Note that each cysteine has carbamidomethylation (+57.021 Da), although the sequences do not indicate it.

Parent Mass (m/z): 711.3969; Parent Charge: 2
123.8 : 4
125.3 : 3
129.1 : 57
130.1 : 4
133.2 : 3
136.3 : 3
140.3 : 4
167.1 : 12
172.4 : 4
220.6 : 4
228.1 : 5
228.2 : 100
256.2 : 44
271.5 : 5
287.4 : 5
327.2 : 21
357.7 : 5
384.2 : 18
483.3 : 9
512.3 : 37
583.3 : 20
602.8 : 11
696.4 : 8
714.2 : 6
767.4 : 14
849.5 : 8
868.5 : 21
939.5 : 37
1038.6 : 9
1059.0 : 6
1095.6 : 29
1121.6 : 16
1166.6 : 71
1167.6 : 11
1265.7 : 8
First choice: unidentified
Measured neutral mass: 1420.779 Da

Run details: The sample was taken from Plasmodium berghei anka. Sample details: strain: ANKA; extract: anti-HA co-immunoprecipitation. Fragment m/z values are accurate only to about 0.5.